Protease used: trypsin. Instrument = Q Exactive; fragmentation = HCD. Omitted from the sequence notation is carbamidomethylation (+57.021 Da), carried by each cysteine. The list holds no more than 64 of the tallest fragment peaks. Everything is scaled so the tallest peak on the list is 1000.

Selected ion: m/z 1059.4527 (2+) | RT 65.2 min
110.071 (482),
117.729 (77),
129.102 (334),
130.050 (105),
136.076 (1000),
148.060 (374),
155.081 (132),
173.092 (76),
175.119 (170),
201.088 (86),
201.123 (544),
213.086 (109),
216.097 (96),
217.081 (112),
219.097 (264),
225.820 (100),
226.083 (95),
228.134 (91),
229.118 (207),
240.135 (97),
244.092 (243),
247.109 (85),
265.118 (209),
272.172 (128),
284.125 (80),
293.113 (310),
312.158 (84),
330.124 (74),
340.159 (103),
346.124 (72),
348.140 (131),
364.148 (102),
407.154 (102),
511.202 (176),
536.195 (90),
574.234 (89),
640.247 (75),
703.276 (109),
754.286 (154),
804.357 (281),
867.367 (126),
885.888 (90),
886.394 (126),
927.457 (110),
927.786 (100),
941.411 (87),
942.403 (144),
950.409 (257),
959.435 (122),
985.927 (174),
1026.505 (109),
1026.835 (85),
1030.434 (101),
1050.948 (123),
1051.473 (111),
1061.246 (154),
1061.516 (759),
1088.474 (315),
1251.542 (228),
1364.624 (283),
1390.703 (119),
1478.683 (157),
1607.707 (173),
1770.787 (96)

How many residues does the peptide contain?
Residue count: 17.

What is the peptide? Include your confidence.
- DLTDEEKQEYLNEYEAE (near certain)

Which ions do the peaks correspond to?
130.050 is y1-H2O, 136.076 is imm. Y, 148.060 is y1, 201.088 is y2-H2O, 201.123 is a2, 216.097 is internal NE-CO, 217.081 is internal TD, 219.097 is y2, 226.083 is internal NE-H2O, 228.134 is internal LN, 229.118 is b2, 244.092 is internal NE, 265.118 is internal EY-CO, 293.113 is internal EY, 312.158 is b3-H2O, 346.124 is internal TDE, 348.140 is y3, 364.148 is internal YEA, 407.154 is internal NEY, 511.202 is y4, 536.195 is internal NEYE, 574.234 is b5, 640.247 is y5, 703.276 is b6, 754.286 is y6, 804.357 is b13(2+), 867.367 is y7, 885.888 is b14(2+), 886.394 is b14(2+) M+1, 941.411 is b8-H2O, 942.403 is b8-NH3, 950.409 is b15(2+), 959.435 is b8, 985.927 is b16(2+), 1030.434 is y8, 1050.948 is precursor-NH3(2+), 1088.474 is b9, 1251.542 is b10, 1364.624 is b11, 1607.707 is b13, 1770.787 is b14

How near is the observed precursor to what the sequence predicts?
Since the calculated m/z is 1059.4553, the error works out to -2.5 ppm.

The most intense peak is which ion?
Identity of m/z 136.076: imm. Y - the immonium ion of tyrosine.

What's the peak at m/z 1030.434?
m/z 1030.434 is due to y8, that is, the last 8 residues (YLNEYEAE), charge 1+.